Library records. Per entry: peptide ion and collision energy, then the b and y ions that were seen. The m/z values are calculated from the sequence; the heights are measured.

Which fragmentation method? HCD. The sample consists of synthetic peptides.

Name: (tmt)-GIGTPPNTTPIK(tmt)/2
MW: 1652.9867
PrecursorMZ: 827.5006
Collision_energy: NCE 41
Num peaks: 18
287.192 59 b1
376.276 70 y1
400.276 32 b2
457.297 61 b3
489.360 10 y2
500.305 1 y7^2+
548.832 8 y8^2+
558.345 63 b4
586.413 100 y3
655.398 1 b5
687.460 13 y4
788.508 7 y5
866.493 5 b7
902.551 5 y6
967.541 3 b8
999.604 8 y7
1068.589 2 b9
1096.656 11 y8

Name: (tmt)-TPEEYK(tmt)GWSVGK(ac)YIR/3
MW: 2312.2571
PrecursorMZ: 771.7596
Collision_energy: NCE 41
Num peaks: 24
175.119 84 y1
288.203 12 y2
331.218 100 b1
451.266 8 y3
557.313 16 b3
603.842 6 b6^2+
632.353 14 b7^2+
678.393 19 y5
686.356 19 b4
725.393 7 b8^2+
732.930 9 y10^2+
768.909 11 b9^2+
777.462 9 y6
814.462 9 y11^2+
818.443 7 b10^2+
846.953 8 b11^2+
849.419 9 b5
864.494 24 y7
878.983 8 y12^2+
932.006 11 b12^2+
992.031 28 y14^2+
1050.573 9 y8
1107.595 36 y9
1464.852 4 y10

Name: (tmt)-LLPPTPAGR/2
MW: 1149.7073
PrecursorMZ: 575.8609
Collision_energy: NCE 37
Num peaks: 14
175.119 20 y1
232.140 2 y2
299.669 1 y6^2+
343.254 90 b1
348.195 5 y7^2+
400.230 12 y4
456.338 81 b2
501.278 2 y5
553.391 4 b3
598.331 15 y6
695.383 100 y7
751.492 14 b5
808.468 31 y8
919.581 2 b7

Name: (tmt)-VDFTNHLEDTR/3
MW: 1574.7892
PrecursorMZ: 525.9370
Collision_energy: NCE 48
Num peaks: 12
175.119 22 y1
276.167 100 y2
329.239 13 b1
391.194 4 y3
444.266 67 b2
472.245 1 b6^2+
520.236 7 y4
591.334 16 b3
633.320 10 y5
692.382 10 b4
770.379 2 y6
806.425 11 b5

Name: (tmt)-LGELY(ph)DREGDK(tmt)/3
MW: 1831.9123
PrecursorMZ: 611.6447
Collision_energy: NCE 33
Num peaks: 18
246.155 1 y2^2+
343.254 24 b1
376.276 63 y1
400.276 6 b2
417.238 100 y5^2+
474.751 4 y6^2+
491.303 9 y2
529.318 24 b3
548.324 32 y3
578.784 27 b7^2+
642.402 14 b4
643.305 16 b8^2+
652.808 22 y8^2+
677.367 15 y4
717.329 1 y9^2+
729.329 39 b10^2+
745.840 24 y10^2+
1000.459 13 b6